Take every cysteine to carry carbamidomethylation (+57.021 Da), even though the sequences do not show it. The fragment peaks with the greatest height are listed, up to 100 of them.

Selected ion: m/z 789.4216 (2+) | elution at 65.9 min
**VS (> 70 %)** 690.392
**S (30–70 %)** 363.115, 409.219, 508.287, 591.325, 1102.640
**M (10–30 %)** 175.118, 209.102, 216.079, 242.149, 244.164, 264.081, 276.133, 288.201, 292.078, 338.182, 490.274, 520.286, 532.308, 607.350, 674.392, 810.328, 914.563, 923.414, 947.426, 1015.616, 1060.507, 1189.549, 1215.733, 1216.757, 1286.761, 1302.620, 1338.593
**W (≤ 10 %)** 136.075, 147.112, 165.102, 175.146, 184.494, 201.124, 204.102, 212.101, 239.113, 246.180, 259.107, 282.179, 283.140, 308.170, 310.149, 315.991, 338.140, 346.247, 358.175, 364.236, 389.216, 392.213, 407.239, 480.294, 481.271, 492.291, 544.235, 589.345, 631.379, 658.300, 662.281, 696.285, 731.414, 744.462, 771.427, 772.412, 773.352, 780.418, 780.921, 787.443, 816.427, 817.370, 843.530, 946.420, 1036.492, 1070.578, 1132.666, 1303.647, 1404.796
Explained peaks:
m/z 363.12: b3
m/z 1102.64: y11
m/z 1286.76: y13
m/z 292.08: b2
m/z 1215.73: y12
m/z 1015.62: y10
m/z 264.08: a2
m/z 532.31: y5
m/z 914.56: y9
m/z 147.11: y1
m/z 744.46: y7
m/z 780.92: p-NH3 2+
m/z 1303.65: b13
m/z 346.25: y3
m/z 843.53: y8
m/z 631.38: y6
m/z 780.42: p-H2O 2+
Peptide call: CMALSTAVLVGEAKK
Confidence: high, 99%
Other possibilities: nothing close
Mods: only the fixed ones
Theoretical neutral mass: 1576.8317 Da
Error: -1.9 ppm
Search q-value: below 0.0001
From protein: Methylmalonate-semialdehyde/malonate-semialdehyde dehydrogenase [acylating], mitochondrial (ALDH6A1, Q02252)
Residues: 317-331
Precursor neutral mass: 1576.829 Da

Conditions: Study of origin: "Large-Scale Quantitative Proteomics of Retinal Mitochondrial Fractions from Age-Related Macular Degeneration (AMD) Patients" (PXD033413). Source species: Homo sapiens. Protease used: trypsin. Instrument of acquisition: Orbitrap Fusion Lumos.